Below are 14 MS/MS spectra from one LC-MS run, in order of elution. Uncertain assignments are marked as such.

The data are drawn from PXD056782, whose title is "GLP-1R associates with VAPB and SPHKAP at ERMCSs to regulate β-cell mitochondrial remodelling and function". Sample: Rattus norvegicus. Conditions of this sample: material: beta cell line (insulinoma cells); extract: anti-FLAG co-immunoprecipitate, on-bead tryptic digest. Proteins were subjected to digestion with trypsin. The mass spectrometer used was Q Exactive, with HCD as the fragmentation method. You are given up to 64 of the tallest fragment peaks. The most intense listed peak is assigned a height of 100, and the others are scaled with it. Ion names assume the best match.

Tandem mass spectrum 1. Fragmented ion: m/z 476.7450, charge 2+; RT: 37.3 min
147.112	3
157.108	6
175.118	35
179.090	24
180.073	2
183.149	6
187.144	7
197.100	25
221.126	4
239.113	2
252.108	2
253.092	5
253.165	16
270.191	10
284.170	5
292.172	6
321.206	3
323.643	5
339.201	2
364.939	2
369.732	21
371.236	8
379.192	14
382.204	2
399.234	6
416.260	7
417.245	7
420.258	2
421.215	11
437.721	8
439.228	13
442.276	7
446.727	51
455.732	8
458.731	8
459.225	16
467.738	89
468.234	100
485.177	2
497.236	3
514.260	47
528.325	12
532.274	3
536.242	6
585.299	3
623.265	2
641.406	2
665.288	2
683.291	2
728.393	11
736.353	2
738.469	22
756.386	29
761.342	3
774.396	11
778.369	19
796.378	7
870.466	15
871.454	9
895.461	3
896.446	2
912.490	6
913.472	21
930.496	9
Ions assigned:
mz,ion
175.118,y1
439.228,y3
683.291,y5
270.191,b2
399.234,b3
514.260,b4
778.369,b6
157.108,y1-H2O
421.215,y3-H2O
536.242,y4-H2O
665.288,y5-H2O
253.165,b2-NH3
382.204,b3-NH3
497.236,b4-NH3
761.342,b6-NH3
371.236,a3
467.738,p-H2O++
468.234,p-NH3++
Likeliest peptide: LREDLER and a sodium ion in place of a proton (+21.982 Da), position not fixed by the fragments, probability 0.85

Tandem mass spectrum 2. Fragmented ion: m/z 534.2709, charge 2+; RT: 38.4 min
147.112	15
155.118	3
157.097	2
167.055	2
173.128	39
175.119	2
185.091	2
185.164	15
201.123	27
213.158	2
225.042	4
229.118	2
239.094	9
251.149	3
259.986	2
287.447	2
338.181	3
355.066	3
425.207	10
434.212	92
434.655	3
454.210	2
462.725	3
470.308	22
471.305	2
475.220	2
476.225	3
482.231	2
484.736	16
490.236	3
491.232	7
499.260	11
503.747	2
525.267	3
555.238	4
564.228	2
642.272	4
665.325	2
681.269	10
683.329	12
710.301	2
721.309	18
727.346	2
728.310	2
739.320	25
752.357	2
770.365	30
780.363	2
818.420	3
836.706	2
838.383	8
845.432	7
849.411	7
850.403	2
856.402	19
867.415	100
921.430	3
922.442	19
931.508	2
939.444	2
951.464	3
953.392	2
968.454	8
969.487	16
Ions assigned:
mz,ion
147.112,y1
525.267,y4
683.329,y6
770.365,y7
867.415,y8
434.212,y8++
968.454,y9
484.736,y9++
201.123,b2
921.430,b9
665.325,y6-H2O
752.357,y7-H2O
849.411,y8-H2O
425.207,y8-H2O++
476.225,y9-NH3++
173.128,a2
157.097,int PS-CO
185.091,int PS
Likeliest peptide: VTPSGTQIDK, carrying a sodium ion in place of a proton (+21.982 Da) at an undetermined site, probability 0.90
Species: Rattus norvegicus

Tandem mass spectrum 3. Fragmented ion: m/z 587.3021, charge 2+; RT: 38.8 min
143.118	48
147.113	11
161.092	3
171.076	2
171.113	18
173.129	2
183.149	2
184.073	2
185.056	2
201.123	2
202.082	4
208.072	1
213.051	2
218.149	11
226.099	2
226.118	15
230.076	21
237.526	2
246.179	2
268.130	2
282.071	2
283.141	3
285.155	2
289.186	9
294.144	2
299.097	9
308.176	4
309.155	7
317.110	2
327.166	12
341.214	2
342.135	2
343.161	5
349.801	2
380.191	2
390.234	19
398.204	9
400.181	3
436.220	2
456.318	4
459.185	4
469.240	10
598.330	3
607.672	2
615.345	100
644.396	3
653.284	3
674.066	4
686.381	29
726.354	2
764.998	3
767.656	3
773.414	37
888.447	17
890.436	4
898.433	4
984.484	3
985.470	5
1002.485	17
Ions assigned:
mz,ion
147.113,y1
218.149,y2
289.186,y3
390.234,y4
615.345,y6
308.176,y6++
686.381,y7
773.414,y8
888.447,y9
1002.485,y10
171.113,b2
285.155,b3
400.181,b4
201.123,y2-NH3
268.130,b3-NH3
143.118,a2
202.082,int ND-CO
226.118,int PQ
230.076,int ND
299.097,int NDS-H2O
309.155,int PQT-H2O
317.110,int NDS
327.166,int PQT
343.161,int LND
398.204,int APQT
469.240,int PQTAA
Likeliest peptide: GLNDSAPQTAAK picked at isotope +1, probability 0.99
PTMs: none; Species: Rattus norvegicus; Order taken from the database: G1-L2, P7-Q8

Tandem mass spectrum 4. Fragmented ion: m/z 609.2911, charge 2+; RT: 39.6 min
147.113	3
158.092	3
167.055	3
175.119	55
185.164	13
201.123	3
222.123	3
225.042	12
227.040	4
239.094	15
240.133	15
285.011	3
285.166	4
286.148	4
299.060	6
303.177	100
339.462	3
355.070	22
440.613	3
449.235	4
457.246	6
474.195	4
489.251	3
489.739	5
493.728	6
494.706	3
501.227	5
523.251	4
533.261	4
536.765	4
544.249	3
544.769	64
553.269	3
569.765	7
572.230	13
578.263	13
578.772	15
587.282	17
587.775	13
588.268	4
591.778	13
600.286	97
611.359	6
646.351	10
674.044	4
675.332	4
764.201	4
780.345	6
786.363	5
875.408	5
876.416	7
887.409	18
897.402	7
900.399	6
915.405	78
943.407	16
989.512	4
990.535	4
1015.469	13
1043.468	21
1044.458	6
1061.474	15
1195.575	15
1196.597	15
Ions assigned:
mz,ion
175.119,y1
303.177,y2
533.261,y4
646.351,y5
572.230,b4
786.363,b6
915.405,b7
1043.468,b8
158.092,y1-NH3
285.166,y2-H2O
286.148,y2-NH3
897.402,b7-H2O
887.409,a7
1015.469,a8
600.286,p-H2O++
Likeliest peptide: EKYEITEQR + a sodium ion in place of a proton (+21.982 Da) (site open), probability 0.85

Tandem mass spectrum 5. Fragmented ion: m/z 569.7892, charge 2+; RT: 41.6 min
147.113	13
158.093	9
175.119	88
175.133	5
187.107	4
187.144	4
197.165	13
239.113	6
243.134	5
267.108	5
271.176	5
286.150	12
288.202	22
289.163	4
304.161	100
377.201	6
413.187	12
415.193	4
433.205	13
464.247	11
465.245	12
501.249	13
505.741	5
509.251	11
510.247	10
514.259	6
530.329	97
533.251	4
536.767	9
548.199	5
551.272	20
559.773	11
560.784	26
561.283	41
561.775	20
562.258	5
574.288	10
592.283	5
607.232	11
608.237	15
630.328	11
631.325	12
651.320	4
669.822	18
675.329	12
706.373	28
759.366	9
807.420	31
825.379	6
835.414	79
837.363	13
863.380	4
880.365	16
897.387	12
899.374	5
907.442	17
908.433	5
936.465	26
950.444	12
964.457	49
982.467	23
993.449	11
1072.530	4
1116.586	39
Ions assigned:
mz,ion
175.119,y1
304.161,y2
433.205,y3
675.329,y5
897.387,y7
505.741,y8++
464.247,b4
706.373,b6
835.414,b7
964.457,b8
158.093,y1-NH3
286.150,y2-H2O
415.193,y3-H2O
880.365,y7-NH3
993.449,y8-NH3
807.420,a7
936.465,a8
560.784,p-H2O++
243.134,int LE
Likeliest peptide: KIAELEEER with a sodium ion in place of a proton (+21.982 Da); the site is not settled, probability 0.90
Species: Rattus norvegicus

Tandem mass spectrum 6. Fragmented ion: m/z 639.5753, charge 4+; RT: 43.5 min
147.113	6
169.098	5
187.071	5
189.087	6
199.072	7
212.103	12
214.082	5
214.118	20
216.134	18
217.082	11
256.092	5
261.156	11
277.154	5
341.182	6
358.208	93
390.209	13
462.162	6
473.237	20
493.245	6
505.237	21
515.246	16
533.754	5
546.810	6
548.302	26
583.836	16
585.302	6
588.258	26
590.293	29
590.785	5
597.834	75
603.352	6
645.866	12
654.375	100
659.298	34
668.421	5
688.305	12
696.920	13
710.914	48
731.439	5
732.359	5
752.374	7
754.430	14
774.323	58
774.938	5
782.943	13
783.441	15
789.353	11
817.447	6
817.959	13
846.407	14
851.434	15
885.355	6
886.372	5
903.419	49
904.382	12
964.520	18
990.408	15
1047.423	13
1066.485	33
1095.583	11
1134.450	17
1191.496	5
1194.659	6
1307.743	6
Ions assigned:
mz,ion
147.113,y1
261.156,y2
358.208,y3
473.237,y4
588.258,y5
659.298,y6
774.323,y7
990.408,y9
1047.423,y10
1134.450,y11
216.134,b2
668.421,b6
1095.583,b10
548.302,b10++
1194.659,b11
597.834,b11++
1307.743,b12
654.375,b12++
710.914,b13++
754.430,b14++
782.943,b15++
341.182,y3-NH3
885.355,y8-H2O
645.866,b12-NH3++
817.447,b16-H2O++
169.098,int PA
187.071,int DA
189.087,int SE-CO
199.072,int SE-H2O
212.103,int PN
217.082,int SE
783.441,b15++ isotope
Likeliest peptide: SKKPARPNSEVLLSGSEDADDPNK picked at isotope +1, probability 0.99
PTMs: none; Order taken from the database: S1-K2, K3-R6, P7-E10, S16-E17

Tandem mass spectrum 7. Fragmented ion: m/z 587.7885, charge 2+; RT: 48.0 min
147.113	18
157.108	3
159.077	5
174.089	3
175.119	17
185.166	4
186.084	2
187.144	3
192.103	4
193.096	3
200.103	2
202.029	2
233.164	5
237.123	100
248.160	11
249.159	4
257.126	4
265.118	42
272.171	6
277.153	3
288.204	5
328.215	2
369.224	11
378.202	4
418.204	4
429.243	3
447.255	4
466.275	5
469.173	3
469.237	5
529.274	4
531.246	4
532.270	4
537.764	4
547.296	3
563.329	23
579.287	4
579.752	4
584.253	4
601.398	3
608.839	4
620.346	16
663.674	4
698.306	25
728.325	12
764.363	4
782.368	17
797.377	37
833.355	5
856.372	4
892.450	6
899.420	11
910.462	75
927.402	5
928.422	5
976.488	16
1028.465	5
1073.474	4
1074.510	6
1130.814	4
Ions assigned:
mz,ion
147.113,y1
248.160,y2
447.255,y4
698.306,y6
797.377,y7
910.462,y8
265.118,b2
378.202,b3
728.325,b6
856.372,b7
1028.465,b9
429.243,y4-H2O
892.450,y8-H2O
237.123,a2
200.103,int QA
249.159,int YL-CO
277.153,int YL
Likeliest peptide: TYLVNDQATK plus a sodium ion in place of a proton (+21.982 Da), site not determined, probability 0.90
Species: Rattus norvegicus

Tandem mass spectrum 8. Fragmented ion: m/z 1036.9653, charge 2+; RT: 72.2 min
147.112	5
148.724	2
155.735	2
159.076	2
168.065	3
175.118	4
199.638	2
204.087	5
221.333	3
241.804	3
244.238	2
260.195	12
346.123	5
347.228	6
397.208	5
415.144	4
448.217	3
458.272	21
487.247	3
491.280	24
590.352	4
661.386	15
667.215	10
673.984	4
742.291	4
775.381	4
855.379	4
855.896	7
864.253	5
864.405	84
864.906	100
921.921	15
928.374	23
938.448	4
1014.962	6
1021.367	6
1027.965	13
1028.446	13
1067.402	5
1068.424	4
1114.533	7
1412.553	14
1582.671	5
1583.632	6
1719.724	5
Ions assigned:
mz,ion
147.112,y1
260.195,y2
347.228,y3
491.280,y5
590.352,y6
661.386,y7
1114.533,y12
864.405,y19++
921.921,y20++
346.123,b3
1412.553,b15
855.896,y19-NH3++
1027.965,p-H2O++
1028.446,p-NH3++
415.144,int DPSD
864.906,y19++ isotope
Likeliest peptide: TEDPSDSGGLGSTADAVGSSLK + a sodium ion in place of a proton (+21.982 Da) (site open), probability 0.40

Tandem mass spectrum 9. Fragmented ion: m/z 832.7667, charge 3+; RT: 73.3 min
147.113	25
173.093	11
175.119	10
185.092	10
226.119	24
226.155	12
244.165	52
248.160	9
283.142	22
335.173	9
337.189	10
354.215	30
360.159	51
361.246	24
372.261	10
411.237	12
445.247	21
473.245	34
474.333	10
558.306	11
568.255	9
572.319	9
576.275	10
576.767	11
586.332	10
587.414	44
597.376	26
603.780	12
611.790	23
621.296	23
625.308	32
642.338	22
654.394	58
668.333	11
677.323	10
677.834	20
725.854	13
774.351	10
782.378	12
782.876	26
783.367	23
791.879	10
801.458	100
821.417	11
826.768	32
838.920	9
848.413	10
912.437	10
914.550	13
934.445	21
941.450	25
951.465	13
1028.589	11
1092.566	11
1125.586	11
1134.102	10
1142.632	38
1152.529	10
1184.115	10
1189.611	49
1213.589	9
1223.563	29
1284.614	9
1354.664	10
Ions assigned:
mz,ion
147.113,y1
244.165,y2
372.261,y3
597.376,y5
654.394,y6
801.458,y7
914.550,y8
1028.589,y9
1142.632,y10
1184.115,y21++
642.338,b5
951.465,b8
226.155,y2-H2O
821.417,y15-H2O++
625.308,b5-NH3
934.445,b8-NH3
576.275,b10-H2O++
576.767,b10-NH3++
1223.563,b11-NH3
611.790,b11-H2O++
668.333,b12-H2O++
782.378,b14-H2O++
838.920,b15-H2O++
912.437,b16-H2O++
941.450,b17-NH3++
226.119,int PQ
283.142,int GPQ
354.215,int PQK
411.237,int GPQK
782.876,b14-H2O++ isotope
Likeliest peptide: QTQQRPPDMSALNNLFGPQKPK picked at isotope +1, probability 0.99
PTMs: none; Species: Rattus norvegicus; Order taken from the database: T2-R5, P6-D8, M9-L12, P18-Q19

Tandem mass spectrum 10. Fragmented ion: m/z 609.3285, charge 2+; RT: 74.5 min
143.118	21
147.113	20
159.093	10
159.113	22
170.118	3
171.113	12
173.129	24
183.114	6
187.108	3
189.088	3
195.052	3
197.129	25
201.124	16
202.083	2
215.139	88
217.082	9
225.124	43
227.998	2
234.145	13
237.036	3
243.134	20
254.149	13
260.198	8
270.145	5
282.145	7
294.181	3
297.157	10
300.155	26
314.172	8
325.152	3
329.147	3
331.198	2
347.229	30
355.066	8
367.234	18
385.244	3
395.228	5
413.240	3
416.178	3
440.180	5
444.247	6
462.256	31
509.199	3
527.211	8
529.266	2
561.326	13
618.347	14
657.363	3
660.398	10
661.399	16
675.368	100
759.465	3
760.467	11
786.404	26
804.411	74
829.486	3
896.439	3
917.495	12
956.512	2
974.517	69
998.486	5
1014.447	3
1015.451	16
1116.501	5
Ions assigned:
mz,ion
147.113,y1
260.198,y2
347.229,y3
462.256,y4
561.326,y5
618.347,y6
675.368,y7
804.411,y8
917.495,y9
974.517,y10
243.134,b2
300.155,b3
413.240,b4
444.247,y4-H2O
657.363,y7-H2O
786.404,y8-H2O
956.512,y10-H2O
225.124,b2-H2O
282.145,b3-H2O
395.228,b4-H2O
215.139,a2
385.244,a4
143.118,int LG-CO
171.113,int LG
173.129,int SL-CO
183.114,int SL-H2O
201.124,int SL
329.147,int GGVD
Likeliest peptide: ELGLEGGVDSLK picked at isotope +1, probability 0.99
PTMs: none; Species: Rattus norvegicus; Order taken from the database: E1-L2

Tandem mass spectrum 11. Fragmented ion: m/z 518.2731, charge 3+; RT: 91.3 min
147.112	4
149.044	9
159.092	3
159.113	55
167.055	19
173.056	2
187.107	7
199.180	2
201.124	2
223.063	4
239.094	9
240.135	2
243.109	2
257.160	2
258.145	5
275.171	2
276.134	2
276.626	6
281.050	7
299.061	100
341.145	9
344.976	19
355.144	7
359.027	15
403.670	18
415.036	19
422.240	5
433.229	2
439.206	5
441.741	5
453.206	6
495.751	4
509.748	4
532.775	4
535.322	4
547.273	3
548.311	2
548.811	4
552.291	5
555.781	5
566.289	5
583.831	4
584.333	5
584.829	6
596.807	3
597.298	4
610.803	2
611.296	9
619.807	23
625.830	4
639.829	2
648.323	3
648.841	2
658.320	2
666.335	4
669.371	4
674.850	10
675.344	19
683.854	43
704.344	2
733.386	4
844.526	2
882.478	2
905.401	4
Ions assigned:
mz,ion
147.112,y1
275.171,y2
422.240,y3
535.322,y4
844.526,y7
683.854,y12++
733.386,y13++
187.107,b2
905.401,b9
257.160,y2-H2O
258.145,y2-NH3
674.850,y12-H2O++
675.344,y12-NH3++
341.145,b4-NH3
159.113,a2
243.109,int GNA
Likeliest peptide: SVGNAIEPVILFQK with a calcium ion in place of two protons (+37.947 Da) (unlocalised), probability 0.90
Species: Rattus norvegicus

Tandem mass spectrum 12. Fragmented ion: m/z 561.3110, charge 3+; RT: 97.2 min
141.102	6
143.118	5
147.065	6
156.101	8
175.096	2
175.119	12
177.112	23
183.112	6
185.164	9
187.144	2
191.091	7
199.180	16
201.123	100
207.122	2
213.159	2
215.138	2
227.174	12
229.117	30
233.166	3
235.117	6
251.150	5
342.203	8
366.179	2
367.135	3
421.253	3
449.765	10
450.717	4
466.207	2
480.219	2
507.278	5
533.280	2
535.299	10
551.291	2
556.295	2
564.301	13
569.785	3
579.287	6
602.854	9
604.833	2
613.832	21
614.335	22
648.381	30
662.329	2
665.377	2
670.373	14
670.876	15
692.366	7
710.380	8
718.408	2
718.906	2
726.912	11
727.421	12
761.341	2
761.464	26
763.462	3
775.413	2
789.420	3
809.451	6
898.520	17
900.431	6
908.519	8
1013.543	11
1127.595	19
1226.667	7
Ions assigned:
mz,ion
175.119,y1
421.253,y3
535.299,y4
648.381,y5
761.464,y6
898.520,y7
449.765,y7++
1013.543,y8
507.278,y8++
1127.595,y9
564.301,y9++
1226.667,y10
613.832,y10++
670.373,y11++
726.912,y12++
229.117,b2
342.203,b3
604.833,y10-H2O++
718.408,y12-NH3++
201.123,a2
185.164,int LV-CO
199.180,int IL-CO
213.159,int LV
227.174,int IL
251.150,int HL
367.135,int NDH
480.219,int NDHL
614.335,y10++ isotope
670.876,y11++ isotope
718.906,y12-NH3++ isotope
Likeliest peptide: DILLVNDHLLNFVR picked at isotope +1, probability 0.80

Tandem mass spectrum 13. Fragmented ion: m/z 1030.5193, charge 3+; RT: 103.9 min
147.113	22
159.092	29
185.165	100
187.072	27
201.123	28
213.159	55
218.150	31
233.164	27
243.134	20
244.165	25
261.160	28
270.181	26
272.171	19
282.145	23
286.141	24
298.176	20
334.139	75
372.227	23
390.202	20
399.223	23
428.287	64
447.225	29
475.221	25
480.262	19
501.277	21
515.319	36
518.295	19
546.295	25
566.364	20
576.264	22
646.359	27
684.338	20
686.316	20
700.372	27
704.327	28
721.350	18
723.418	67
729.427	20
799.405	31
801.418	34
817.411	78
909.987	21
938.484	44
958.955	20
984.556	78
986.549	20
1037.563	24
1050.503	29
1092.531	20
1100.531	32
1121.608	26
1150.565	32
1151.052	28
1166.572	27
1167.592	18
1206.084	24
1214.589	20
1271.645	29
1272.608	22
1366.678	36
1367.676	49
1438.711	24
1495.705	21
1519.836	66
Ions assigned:
mz,ion
147.113,y1
218.150,y2
428.287,y4
515.319,y5
646.359,y6
984.556,y9
1121.608,y10
1438.711,y26++
213.159,b2
270.181,b3
399.223,b4
546.295,b5
201.123,y2-NH3
1092.531,b20-H2O++
185.165,a2
518.295,a5
286.141,int VGE
298.176,int ISP
334.139,int GEF
390.202,int EFL
447.225,int GEFL
Likeliest peptide: LVGEFLEVTCISPTFICDHPQIMSPLAK picked at isotope +1, probability 0.90
PTMs: none; Species: Rattus norvegicus; Order taken from the database: L1-V2, L6-D18, P20-I22, P25-L26

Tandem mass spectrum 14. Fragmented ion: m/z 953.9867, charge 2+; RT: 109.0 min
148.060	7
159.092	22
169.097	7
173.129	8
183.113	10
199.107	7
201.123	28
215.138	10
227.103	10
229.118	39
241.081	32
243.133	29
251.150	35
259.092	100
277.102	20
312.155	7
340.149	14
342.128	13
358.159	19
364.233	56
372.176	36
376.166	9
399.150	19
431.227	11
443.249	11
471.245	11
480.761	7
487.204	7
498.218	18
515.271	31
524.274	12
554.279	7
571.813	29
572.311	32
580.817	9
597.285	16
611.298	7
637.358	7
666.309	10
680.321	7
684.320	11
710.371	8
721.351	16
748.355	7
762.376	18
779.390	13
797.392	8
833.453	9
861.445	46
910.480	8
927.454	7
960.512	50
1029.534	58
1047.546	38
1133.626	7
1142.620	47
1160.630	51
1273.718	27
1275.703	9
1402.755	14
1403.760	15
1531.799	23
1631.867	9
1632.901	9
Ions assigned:
mz,ion
148.060,y1
277.102,y2
251.150,b2
364.233,b3
762.376,b7
861.445,b8
431.227,b8++
960.512,b9
480.761,b9++
1047.546,b10
524.274,b10++
1160.630,b11
580.817,b11++
1273.718,b12
637.358,b12++
1402.755,b13
1531.799,b14
259.092,y2-H2O
358.159,y3-H2O
487.204,y4-H2O
1029.534,b10-H2O
515.271,b10-H2O++
1142.620,b11-H2O
571.813,b11-H2O++
833.453,a8
169.097,int PA
173.129,int SI-CO
183.113,int SI-H2O
201.123,int SI
215.138,int IE-CO
229.118,int EV
243.133,int IE
372.176,int IEE
399.150,int PADD
443.249,int SIIE
471.245,int IEEV
498.218,int PADDV
597.285,int PADDVV
572.311,b11-H2O++ isotope
1403.760,b13 isotope
Likeliest peptide: LHLPADDVVSIIEEVEE, probability 0.99
PTMs: none; Precursor error: +0.9 ppm; Species: Rattus norvegicus; Order taken from the database: L1-H2, P4-D7